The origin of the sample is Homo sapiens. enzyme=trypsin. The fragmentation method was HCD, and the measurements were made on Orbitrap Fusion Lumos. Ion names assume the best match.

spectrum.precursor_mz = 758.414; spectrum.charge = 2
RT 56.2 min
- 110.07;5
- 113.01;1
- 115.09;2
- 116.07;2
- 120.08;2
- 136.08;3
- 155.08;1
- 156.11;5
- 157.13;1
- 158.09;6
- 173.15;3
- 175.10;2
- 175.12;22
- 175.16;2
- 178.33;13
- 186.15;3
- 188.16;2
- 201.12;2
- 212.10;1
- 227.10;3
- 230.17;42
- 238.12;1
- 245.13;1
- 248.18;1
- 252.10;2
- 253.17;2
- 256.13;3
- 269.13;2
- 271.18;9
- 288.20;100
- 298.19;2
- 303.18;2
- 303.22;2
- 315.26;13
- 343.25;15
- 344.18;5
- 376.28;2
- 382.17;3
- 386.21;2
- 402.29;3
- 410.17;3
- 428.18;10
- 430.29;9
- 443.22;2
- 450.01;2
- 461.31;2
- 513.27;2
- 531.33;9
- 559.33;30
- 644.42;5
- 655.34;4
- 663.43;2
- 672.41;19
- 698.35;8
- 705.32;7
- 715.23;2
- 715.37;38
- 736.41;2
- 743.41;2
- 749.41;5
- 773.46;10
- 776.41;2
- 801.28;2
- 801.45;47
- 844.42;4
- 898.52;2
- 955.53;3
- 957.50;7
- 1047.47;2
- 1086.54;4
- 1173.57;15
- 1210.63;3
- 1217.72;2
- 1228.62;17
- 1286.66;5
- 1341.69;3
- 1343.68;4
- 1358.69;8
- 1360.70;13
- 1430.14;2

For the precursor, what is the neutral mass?
(m/z − 1.00728) × 2 = 1514.813 Da.

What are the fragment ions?
int(PG) 155.08
y_1-NH3 158.09
y_1 175.12
int(EP) 227.10
intact tag 230.17
int(PGT-H2O) 238.12
int(PGT) 256.13
y_2-NH3 271.18
y_2 288.20
a_1 315.26
b_1 343.25
y_3-NH3 386.21
a_2 402.29
int(PGTGD) 428.18
b_2 430.29
y_4-NH3 443.22
a_3 531.33
b_3 559.33
a_4 644.42
b_4 672.41
y_7-NH3 698.35
y_7 715.37
prec-H2O 2+ 749.41
a_5 773.46
b_5 801.45
y_8 844.42
b_7 955.53
y_9 957.50
y_10 1086.54
y_11 1173.57
b_10 1228.62

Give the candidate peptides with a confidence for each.
(+229.16)-LSELEPGTGDLR
Conf.: confident, 99%
Other contenders: none

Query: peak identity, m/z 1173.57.
The identity of the m/z 1173.57 peak is y_11: the last 11 residues (SELEPGTGDLR), charge 1+.

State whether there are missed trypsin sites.
The peptide contains none.